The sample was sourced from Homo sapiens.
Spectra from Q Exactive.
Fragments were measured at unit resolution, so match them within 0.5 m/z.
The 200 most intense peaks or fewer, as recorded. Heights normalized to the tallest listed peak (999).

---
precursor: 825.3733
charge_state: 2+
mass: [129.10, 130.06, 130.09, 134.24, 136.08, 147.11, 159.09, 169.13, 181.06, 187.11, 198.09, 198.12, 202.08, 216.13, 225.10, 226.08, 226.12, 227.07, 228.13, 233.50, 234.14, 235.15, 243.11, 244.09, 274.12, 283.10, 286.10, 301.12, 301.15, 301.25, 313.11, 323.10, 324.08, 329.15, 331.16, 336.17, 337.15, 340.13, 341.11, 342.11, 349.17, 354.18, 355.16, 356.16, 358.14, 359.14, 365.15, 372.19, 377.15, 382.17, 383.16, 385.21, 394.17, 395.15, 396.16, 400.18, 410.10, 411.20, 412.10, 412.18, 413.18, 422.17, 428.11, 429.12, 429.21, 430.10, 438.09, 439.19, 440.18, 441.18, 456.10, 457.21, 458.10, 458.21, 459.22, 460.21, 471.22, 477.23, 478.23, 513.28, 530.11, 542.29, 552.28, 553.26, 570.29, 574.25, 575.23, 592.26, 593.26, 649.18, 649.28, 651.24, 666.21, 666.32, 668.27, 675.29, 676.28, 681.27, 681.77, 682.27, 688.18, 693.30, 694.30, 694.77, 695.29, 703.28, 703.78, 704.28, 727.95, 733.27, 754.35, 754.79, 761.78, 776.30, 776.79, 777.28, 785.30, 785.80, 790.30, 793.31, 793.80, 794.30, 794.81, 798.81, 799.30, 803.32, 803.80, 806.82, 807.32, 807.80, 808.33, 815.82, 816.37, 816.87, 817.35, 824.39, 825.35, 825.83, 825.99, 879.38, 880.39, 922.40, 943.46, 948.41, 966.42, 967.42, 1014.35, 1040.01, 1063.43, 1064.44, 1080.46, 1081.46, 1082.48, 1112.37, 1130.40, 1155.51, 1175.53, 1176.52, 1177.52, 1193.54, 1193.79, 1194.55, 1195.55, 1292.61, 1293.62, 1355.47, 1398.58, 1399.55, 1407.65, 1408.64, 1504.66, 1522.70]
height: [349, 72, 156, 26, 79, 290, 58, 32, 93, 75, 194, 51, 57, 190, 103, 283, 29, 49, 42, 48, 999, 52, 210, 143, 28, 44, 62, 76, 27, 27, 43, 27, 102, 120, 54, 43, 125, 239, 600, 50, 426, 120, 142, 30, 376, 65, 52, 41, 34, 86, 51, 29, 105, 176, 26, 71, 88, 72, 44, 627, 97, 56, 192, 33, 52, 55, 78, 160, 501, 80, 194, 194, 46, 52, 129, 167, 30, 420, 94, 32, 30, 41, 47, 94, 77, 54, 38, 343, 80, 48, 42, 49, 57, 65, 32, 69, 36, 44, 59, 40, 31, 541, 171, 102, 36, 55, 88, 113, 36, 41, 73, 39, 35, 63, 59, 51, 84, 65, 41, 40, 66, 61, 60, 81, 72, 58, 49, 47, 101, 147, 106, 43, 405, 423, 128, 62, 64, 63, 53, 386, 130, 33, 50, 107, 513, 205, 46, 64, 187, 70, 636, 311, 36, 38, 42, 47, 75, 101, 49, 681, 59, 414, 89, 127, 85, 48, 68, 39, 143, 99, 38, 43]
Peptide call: [Acetyl]-SIDVAC[Carbamidomethyl]HPGY[Phospho]ALPK [0.99]
Modifications: acetylation on the N-terminus, carbamidomethylation on C6 and phosphorylation on Y10
Mass error: +0.0 ppm
Share of listed intensity explained: 20%
Source protein: Complement factor H (CFH, P08603)
Position in protein: 411-424
Neutral mass: 1648.732 Da
Interpreted peaks: y1-H2O 129.10; y1 147.11; b2-H2O 225.10; y2-H2O or b2-NH3 226.08; b2 243.11; b3-H2O 340.13; b3 358.14; b3 M+1 359.14; b4-H2O 439.19; b4 457.21; b4 M+1 458.10; b6 688.18; y12^2 or b12^2 704.28; b7-H2O 807.32; p-H2O^2 816.37; b8 922.40; y10-NH3 1176.52; y10-NH3 M+1 1177.52; y10 1193.54; y11 1292.61; y11 M+1 1293.62; y12 1407.65; y12 M+1 1408.64